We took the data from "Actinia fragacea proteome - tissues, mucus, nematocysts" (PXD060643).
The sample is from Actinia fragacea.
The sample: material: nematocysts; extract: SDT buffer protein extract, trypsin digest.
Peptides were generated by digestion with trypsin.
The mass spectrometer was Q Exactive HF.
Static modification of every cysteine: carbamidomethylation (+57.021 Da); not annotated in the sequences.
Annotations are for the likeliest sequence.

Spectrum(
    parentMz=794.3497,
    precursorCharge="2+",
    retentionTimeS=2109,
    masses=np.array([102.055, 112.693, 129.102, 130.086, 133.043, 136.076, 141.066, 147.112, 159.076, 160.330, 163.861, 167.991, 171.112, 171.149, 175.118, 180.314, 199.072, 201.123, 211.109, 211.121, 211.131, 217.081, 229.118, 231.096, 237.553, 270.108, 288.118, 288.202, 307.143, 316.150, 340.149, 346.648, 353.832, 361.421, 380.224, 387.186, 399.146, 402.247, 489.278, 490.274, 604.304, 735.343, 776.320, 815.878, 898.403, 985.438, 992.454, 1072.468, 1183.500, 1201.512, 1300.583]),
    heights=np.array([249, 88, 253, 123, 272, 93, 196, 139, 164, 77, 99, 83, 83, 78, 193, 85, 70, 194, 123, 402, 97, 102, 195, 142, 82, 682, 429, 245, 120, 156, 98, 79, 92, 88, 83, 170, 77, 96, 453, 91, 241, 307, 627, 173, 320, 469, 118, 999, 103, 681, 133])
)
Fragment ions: 175.118 -> y1 +R; 402.247 -> y3 +VQ; 489.278 -> y4 +S; 604.304 -> y5 +D; 735.343 -> y6 +M; 898.403 -> y7 +Y; 985.438 -> y8 +S; 1072.468 -> y9 +S; 1201.512 -> y10 +E; 1300.583 -> y11 +V; 159.076 -> b2 +AS; 288.118 -> b3 +E; 387.186 -> b4 +V; 1183.500 -> y10-H2O; 141.066 -> b2-H2O; 270.108 -> b3-H2O; 199.072 -> int(SE-H2O); 201.123 -> int(EV-CO); 211.109 -> int(EV-H2O); 217.081 -> int(SE); 229.118 -> int(EV); 316.150 -> int(SEV); 102.055 -> imm(E); 136.076 -> imm(Y)
Top candidate: ASEVESSYMDSVQR
Estimated confidence: very strong
Competing matches: none
Modifications: none; Elemental formula: C64H102N18O27S; Error: -2.1 ppm; Explained intensity: 63%; Backbone bonds with an ion: 11 of 13; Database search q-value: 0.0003; Protein: Major antigen-like (LOC116302482, A0A6P8ILJ0); Location: 826-839; Precursor neutral mass: 1586.685 Da; Order not shown by the fragments: A1-S2, V12-Q13